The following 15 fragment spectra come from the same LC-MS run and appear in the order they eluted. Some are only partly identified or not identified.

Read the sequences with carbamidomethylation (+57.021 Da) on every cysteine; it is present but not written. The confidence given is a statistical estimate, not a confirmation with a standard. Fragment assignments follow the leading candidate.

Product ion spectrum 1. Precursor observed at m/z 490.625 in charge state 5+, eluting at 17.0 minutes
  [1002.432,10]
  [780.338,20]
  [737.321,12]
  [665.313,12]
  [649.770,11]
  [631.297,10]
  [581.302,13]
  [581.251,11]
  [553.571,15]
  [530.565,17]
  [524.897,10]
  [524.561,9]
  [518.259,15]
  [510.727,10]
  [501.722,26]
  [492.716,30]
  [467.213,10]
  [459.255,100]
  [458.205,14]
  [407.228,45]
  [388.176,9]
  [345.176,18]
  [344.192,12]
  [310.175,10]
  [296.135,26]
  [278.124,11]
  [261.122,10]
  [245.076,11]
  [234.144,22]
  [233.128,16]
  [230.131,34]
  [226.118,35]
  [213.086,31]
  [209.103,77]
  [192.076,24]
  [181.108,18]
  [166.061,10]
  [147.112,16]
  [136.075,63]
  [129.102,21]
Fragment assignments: 147.112: y1, 234.144: y2, 459.255: y4, 230.131: y4 2+, 209.103: b2, 296.135: b3, 737.321: b7, 530.565: b14 3+, 129.102: y1-H2O, 344.192: y3-H2O, 345.176: y3-NH3, 278.124: b3-H2O, 181.108: a2, 213.086: PD internal, 226.118: PQ internal, 245.076: DE internal
Best hit: AHSPQTDLKDDHDESTPDPQSK isolated at M+1
Certainty: high
Modifications: none; Monoisotopic mass: 2447.0837 Da; Residues whose order the peaks leave open: A1-H2, P4-D7, L8-E14, S15-D18, P19-Q20

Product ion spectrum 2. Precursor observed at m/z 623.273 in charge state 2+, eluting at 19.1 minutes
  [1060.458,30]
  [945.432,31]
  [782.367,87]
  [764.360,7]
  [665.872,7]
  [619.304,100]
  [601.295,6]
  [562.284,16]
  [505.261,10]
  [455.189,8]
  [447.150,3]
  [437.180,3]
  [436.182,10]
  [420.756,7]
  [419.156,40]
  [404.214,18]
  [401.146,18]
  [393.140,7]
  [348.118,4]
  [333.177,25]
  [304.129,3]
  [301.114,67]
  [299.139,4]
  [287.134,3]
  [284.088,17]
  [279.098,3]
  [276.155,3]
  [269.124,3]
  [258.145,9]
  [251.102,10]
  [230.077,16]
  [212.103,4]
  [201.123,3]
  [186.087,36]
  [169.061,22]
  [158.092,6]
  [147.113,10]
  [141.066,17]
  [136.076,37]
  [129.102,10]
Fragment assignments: 147.113: y1, 276.155: y2, 333.177: y3, 404.214: y4, 505.261: y5, 562.284: y6, 619.304: y7, 782.367: y8, 945.432: y9, 1060.458: y10, 186.087: b2, 301.114: b3, 129.102: y1-H2O, 258.145: y2-H2O, 601.295: y7-H2O, 764.360: y8-H2O, 169.061: b2-NH3, 284.088: b3-NH3, 447.150: b4-NH3, 158.092: a2, 230.077: ND internal, 251.102: DY-CO internal, 279.098: DY internal, 287.134: GGTA internal, 393.140: NDY internal, 136.076: immonium Y
Best hit: ANDYYGGTAGEK
Certainty: very high
Modifications: none; Monoisotopic mass: 1244.5309 Da; Residues whose order the peaks leave open: A1-N2

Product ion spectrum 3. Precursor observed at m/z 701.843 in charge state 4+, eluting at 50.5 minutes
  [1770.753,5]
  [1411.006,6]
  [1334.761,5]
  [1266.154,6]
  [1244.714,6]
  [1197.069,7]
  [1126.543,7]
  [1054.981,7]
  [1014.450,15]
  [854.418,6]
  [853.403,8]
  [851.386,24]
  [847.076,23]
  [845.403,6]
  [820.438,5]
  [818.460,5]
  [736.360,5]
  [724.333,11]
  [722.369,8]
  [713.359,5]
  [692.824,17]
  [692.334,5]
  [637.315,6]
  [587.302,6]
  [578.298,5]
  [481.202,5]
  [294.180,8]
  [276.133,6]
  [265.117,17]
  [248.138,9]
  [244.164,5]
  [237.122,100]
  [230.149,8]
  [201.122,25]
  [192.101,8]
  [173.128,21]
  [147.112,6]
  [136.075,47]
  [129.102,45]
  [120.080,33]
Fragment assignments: 147.112: y1, 294.180: y2, 736.360: y6, 851.386: y7, 1014.450: y8, 1054.981: y17 2+, 265.117: b2, 129.102: y1-H2O, 237.122: a2, 173.128: SL-CO internal, 201.122: SL internal, 230.149: TK internal, 120.080: immonium F, 136.075: immonium Y
Best hit: TYSLTKPNHNKIDEFYDQNEAFK isolated at M+2
Certainty: high
Modifications: none; Monoisotopic mass: 2801.3297 Da; Residues whose order the peaks leave open: T1-Y2, S3-K6, P7-F15, Q18-A21

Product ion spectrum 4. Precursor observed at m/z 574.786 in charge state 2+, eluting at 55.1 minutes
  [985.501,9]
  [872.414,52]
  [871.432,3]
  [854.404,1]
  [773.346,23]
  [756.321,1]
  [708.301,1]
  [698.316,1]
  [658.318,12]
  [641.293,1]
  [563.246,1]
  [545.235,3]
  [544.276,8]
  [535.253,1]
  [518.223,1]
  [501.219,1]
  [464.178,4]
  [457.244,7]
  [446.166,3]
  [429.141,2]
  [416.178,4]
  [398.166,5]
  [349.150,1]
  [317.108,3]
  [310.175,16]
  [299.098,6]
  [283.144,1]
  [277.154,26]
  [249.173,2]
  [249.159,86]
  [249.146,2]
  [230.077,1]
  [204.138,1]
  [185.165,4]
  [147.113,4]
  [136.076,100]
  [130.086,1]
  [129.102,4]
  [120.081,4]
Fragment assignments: 147.113: y1, 310.175: y2, 457.244: y3, 544.276: y4, 658.318: y5, 773.346: y6, 872.414: y7, 985.501: y8, 277.154: b2, 129.102: y1-H2O, 130.086: y1-NH3, 641.293: y5-NH3, 756.321: y6-NH3, 854.404: y7-H2O, 249.159: a2, 230.077: N(+0.98)N internal, 299.098: N(+0.98)NS-H2O internal, 317.108: N(+0.98)NS internal, 349.150: NSF internal, 416.178: VN(+0.98)NS internal, 464.178: N(+0.98)NSF internal, 120.081: immonium F, 136.076: immonium Y
Best hit: YLVN(+0.98)NSFYK
Certainty: very high
Modifications: deamidation on N4; Monoisotopic mass: 1147.5550 Da; Residues whose order the peaks leave open: none

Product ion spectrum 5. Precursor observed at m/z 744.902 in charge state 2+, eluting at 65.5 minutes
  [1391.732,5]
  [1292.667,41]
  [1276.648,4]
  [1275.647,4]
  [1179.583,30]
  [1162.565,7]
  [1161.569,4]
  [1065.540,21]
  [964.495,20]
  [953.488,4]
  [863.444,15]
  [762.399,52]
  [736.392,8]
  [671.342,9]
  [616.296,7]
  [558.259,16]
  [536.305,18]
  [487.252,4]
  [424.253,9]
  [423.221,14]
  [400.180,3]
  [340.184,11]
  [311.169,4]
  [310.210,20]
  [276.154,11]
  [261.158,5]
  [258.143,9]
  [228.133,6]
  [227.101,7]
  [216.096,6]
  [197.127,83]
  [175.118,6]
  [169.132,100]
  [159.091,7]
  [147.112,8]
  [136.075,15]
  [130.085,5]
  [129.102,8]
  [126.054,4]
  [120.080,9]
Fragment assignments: 147.112: y1, 276.154: y2, 423.221: y3, 536.305: y4, 762.399: y6, 863.444: y7, 964.495: y8, 1065.540: y9, 1179.583: y10, 1292.667: y11, 1391.732: y12, 197.127: b2, 310.210: b3, 424.253: b4, 953.488: b9, 129.102: y1-H2O, 130.085: y1-NH3, 258.143: y2-H2O, 1161.569: y10-H2O, 1162.565: y10-NH3, 1275.647: y11-NH3, 169.132: a2, 216.096: NT internal, 227.101: PE internal, 228.133: LN internal, 261.158: LF internal, 340.184: PEL internal, 487.252: PELF internal, 616.296: PELFE internal, 120.080: immonium F, 1276.648: y11-NH3 M+1
Best hit: PVLNTTTPELFEK
Certainty: very high
Modifications: none; Monoisotopic mass: 1487.7872 Da; Residues whose order the peaks leave open: P8-E9

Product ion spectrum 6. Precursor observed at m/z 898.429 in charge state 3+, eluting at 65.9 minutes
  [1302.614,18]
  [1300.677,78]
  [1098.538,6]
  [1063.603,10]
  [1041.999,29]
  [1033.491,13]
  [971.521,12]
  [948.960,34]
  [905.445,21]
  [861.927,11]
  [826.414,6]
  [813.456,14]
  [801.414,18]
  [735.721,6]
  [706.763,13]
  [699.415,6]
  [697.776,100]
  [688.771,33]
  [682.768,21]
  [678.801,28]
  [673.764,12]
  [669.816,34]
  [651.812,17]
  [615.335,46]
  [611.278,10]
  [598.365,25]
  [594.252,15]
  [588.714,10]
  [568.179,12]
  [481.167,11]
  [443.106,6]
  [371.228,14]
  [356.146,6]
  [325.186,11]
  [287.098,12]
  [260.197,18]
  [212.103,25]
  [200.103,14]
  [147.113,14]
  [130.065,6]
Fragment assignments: 598.365: y5, 699.415: y6, 813.456: y7, 1063.603: y9, 826.414: y15 2+, 861.927: y16 2+, 905.445: y17 2+, 948.960: y18 2+, 1041.999: y19 2+, 1098.538: y20 2+, 287.098: b3, 611.278: b6, 1033.491: y19-NH3 2+, 481.167: b5-NH3, 594.252: b6-NH3, 325.186: PNI internal
Best hit: N(+0.98)GNPNIWSSAGNSNTDHLNTPIVNR
Certainty: moderate
Runners-up: NGN(+0.98)PNIWSSAGNSNTDHLNTPIVNR (very low)
The peaks do not settle the modification site.

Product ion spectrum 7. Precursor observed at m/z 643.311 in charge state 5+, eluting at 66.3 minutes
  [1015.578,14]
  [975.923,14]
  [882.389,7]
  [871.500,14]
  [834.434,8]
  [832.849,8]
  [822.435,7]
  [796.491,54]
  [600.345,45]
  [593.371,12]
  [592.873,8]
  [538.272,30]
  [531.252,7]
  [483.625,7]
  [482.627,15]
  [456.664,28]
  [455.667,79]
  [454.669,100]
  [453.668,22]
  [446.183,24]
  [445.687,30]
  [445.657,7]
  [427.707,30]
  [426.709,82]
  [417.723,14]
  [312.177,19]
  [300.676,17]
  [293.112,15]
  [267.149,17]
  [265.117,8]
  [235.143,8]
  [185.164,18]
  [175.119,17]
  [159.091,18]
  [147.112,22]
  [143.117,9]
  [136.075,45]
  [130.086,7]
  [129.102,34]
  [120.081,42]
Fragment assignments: 175.119: y1, 312.177: y2, 538.272: y4, 832.849: y13 2+, 882.389: y14 2+, 871.500: b9, 185.164: a2, 531.252: PGGTFA internal, 120.081: immonium F, 136.075: immonium Y, 159.091: immonium W
Best hit: VLKPGGTFAVYEWVM(+15.99)TDKYDENNPEHR isolated at M+1
Certainty: low

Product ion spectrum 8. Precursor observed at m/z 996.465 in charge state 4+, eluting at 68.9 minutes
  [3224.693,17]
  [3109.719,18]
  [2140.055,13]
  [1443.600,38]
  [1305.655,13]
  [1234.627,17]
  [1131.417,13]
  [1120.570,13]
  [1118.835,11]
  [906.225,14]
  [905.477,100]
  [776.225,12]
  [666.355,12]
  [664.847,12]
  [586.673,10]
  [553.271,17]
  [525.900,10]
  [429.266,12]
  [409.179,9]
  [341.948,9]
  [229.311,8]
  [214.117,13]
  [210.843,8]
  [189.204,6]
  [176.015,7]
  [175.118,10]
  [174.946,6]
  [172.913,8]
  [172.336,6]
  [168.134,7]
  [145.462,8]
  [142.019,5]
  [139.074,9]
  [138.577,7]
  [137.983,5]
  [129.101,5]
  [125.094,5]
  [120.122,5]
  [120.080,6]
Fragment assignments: 175.118: y1, 553.271: y4, 666.355: y5, 905.477: y8, 1120.570: y10, 1234.627: y11, 1305.655: y12, 214.117: b2, 120.080: immonium F
Best hit: VNSGSSSNISNTAANHPYGAPEFNM(+15.99)IANNTPAALTYNR isolated at M+1
Certainty: very low
Runners-up: VNSGSSSNISNTAAN(+0.98)HPYGAPEFNM(+15.99)IANNTPAALTYNR (very low); VNSGSSSNISNTAANHPYGAPEFN(+0.98)M(+15.99)IANNTPAALTYNR (very low); VNSGSSSNISN(+0.98)TAANHPYGAPEFNM(+15.99)IANNTPAALTYNR (very low)
The extra dalton could be deamidation or an isotope peak.

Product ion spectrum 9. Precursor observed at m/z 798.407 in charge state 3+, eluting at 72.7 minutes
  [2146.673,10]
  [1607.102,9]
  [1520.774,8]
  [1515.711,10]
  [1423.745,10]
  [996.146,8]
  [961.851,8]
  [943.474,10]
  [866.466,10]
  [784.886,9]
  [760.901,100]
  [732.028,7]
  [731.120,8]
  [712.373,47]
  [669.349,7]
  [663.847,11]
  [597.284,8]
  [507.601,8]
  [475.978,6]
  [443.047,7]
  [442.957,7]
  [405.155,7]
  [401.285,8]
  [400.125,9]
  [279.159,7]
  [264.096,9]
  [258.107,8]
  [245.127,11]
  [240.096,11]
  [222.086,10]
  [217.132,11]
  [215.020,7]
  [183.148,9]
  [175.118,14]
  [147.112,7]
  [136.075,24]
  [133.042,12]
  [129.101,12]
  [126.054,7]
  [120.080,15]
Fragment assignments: 175.118: y1, 401.285: y3, 663.847: y11 2+, 1423.745: y12, 712.373: y12 2+, 760.901: y13 2+, 258.107: b2, 240.096: b2-H2O, 400.125: b3-H2O, 217.132: PF-CO internal, 245.127: PF internal, 405.155: CPF internal, 120.080: immonium F, 133.042: immonium C(cam)
Best hit: EQCPFPLPPPNVNEKEDLLR isolated at M+1
Certainty: high
Modifications: only the fixed ones; Monoisotopic mass: 2391.1893 Da; Residues whose order the peaks leave open: E1-Q2, C3-L7, P10-D17

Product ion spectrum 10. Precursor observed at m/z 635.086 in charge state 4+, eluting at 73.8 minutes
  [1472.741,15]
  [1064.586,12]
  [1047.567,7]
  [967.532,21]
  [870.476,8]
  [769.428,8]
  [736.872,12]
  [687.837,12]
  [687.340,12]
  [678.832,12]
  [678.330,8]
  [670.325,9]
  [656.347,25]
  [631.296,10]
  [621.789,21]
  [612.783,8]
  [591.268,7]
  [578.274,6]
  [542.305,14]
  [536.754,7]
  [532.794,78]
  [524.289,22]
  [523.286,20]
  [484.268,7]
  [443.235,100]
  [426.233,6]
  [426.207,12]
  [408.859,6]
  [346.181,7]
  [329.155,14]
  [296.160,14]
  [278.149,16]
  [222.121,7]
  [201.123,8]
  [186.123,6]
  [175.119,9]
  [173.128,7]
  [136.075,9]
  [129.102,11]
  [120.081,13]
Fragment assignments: 175.119: y1, 346.181: y3, 443.235: y4, 222.121: y4 2+, 542.305: y5, 656.347: y6, 769.428: y7, 870.476: y8, 967.532: y9, 484.268: y9 2+, 1064.586: y10, 532.794: y10 2+, 536.754: b9 2+, 687.340: b12 2+, 1472.741: b13, 736.872: b13 2+, 329.155: y3-NH3, 426.207: y4-NH3, 524.289: y10-NH3 2+, 578.274: b10-H2O 2+, 621.789: b11-H2O 2+, 678.330: b12-H2O 2+, 678.832: b12-NH3 2+, 173.128: SL-CO internal, 201.123: SL internal, 278.149: PPT-H2O internal, 296.160: PPT internal, 426.233: PTLN internal, 523.286: PPTLN internal, 120.081: immonium F, 687.837: b12 2+ M+1
Best hit: KDESHTLFNTSLVPPTLNVPGNR isolated at M+1
Certainty: very high
Modifications: none; Monoisotopic mass: 2535.3082 Da; Residues whose order the peaks leave open: K1-N9, T10-L12, G21-N22

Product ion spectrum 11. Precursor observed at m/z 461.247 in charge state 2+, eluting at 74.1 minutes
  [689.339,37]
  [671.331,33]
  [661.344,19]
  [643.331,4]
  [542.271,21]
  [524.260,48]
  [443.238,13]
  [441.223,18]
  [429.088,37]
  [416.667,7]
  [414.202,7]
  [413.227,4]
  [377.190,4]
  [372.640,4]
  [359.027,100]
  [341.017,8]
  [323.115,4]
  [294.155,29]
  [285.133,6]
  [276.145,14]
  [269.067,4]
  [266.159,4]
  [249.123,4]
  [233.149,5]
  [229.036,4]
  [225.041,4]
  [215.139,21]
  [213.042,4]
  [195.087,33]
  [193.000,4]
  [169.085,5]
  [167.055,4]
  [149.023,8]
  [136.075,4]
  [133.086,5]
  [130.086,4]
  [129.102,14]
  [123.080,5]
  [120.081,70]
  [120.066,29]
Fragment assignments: 120.066: y1, 233.149: y2, 195.087: b2, 294.155: b3, 441.223: b4, 542.271: b5, 689.339: b6, 215.139: y2-H2O, 276.145: b3-H2O, 524.260: b5-H2O, 671.331: b6-H2O, 266.159: a3, 413.227: a4, 661.344: a6, 249.123: FT internal, 120.081: immonium F
Best hit: HGVFTFLT
Certainty: very high
Modifications: none; Monoisotopic mass: 920.4756 Da; Residues whose order the peaks leave open: H1-G2

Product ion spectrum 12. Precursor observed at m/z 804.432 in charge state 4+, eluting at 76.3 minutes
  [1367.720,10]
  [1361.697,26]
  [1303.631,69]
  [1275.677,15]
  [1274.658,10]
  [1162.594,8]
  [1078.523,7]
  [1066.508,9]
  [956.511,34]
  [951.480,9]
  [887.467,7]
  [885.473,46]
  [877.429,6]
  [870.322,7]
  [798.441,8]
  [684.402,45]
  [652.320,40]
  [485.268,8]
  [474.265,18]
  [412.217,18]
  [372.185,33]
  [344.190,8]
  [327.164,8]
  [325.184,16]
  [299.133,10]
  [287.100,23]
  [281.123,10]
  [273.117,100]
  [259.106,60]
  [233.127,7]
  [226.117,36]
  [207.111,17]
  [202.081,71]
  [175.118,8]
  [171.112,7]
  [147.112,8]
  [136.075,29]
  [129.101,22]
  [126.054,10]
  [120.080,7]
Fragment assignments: 147.112: y1, 474.265: y4, 684.402: y6, 798.441: y7, 885.473: y8, 956.511: y9, 1367.720: y13, 202.081: b2, 273.117: b3, 372.185: b4, 485.268: b5, 129.101: y1-H2O, 652.320: b7-NH3, 1361.697: b27-NH3 2+, 344.190: a4, 171.112: AV internal, 226.117: PQ internal, 281.123: PSN-H2O internal, 299.133: PSN internal, 325.184: PQV internal, 327.164: TPQ internal, 412.217: IPSN internal
Best hit: SNAVLSPTPQVTEHGTIIPSNLASNPLNVNK isolated at M+2
Certainty: high
Modifications: none; Monoisotopic mass: 3211.6837 Da; Residues whose order the peaks leave open: S1-N2, S6-I18, P19-L22, P26-L27, N28-N30

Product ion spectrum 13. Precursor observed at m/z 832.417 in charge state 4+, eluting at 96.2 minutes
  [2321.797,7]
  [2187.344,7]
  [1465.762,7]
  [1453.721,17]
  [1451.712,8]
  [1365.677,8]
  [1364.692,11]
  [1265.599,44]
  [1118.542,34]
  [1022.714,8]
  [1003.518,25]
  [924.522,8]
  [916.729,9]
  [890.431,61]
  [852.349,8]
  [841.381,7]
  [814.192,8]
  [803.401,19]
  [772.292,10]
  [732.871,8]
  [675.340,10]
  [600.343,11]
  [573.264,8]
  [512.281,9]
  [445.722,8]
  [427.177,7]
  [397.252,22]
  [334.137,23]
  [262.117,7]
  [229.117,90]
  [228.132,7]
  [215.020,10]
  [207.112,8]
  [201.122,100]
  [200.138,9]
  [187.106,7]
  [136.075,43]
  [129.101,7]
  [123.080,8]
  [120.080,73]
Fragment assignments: 397.252: y3, 512.281: y4, 675.340: y5, 803.401: y6, 890.431: y7, 445.722: y7 2+, 1003.518: y8, 1118.542: y9, 1265.599: y10, 1364.692: y11, 1451.712: y12, 229.117: b2, 129.101: y1-H2O, 427.177: b4-H2O, 201.122: a2, 187.106: SV internal, 200.138: NI-CO internal, 228.132: NI internal, 262.117: FN internal, 120.080: immonium F, 136.075: immonium Y
Best hit: VEESFNIQAIHDILTYSVFDISQYDHLK isolated at M+2
Certainty: moderate
Runners-up: VEESFN(+0.98)IQAIHDILTYSVFDISQYDHLK isolated at M+1 (very low)
The extra dalton could be deamidation or an isotope peak.

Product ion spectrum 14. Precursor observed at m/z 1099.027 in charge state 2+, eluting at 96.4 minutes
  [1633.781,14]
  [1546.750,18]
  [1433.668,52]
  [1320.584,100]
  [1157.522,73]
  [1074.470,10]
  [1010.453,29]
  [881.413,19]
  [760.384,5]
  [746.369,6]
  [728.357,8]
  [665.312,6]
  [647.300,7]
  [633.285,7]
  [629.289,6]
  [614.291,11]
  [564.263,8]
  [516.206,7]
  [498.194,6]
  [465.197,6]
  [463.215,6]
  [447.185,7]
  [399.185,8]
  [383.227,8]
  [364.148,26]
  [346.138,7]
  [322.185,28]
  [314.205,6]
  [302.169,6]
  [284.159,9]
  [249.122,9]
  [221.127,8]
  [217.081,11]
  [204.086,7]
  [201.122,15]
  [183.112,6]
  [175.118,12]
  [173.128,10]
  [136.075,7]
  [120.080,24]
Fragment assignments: 175.118: y1, 322.185: y2, 614.291: y4, 881.413: y7, 1010.453: y8, 1157.522: y9, 1320.584: y10, 1433.668: y11, 1546.750: y12, 1633.781: y13, 201.122: b2, 463.215: b4, 564.263: b5, 183.112: b2-H2O, 633.285: b6-H2O, 746.369: b7-H2O, 173.128: a2, 217.081: DT internal, 221.127: TF-CO internal, 249.122: TF internal, 284.159: TSL-H2O internal, 302.169: TSL internal, 314.205: SLL internal, 346.138: TFD-H2O internal, 364.148: TFD internal, 465.197: TFDT internal, 120.080: immonium F, 136.075: immonium Y
Best hit: VTFDTSLLYFEN(-17.03)GIYEFR
Certainty: moderate

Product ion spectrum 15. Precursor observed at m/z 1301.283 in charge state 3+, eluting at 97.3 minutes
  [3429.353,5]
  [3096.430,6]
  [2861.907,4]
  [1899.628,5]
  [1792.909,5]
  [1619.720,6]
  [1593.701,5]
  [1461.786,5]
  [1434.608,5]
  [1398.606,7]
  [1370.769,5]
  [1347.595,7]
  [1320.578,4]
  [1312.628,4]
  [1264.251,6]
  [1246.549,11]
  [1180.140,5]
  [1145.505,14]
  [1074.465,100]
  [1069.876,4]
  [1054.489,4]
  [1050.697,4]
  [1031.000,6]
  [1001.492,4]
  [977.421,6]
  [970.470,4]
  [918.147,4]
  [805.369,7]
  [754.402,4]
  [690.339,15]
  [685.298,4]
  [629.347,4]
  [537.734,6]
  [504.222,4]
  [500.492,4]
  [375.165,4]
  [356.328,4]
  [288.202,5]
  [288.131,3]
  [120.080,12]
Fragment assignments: 288.202: y2, 690.339: y6, 805.369: y7, 977.421: y9, 1074.465: y10, 537.734: y10 2+, 1145.505: y11, 1246.549: y12, 1347.595: y13, 1434.608: y14, 1619.720: y16, 1031.000: y20 2+, 120.080: immonium F
Best hit: VSFFSAYFTNEATFLNSQLLANSTTAPGDDGESEIR isolated at M+2
Certainty: moderate

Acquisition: Biological source: Saccharomyces cerevisiae. Protease: trypsin. Fragmentation was carried out by HCD, with Q Exactive as the instrument.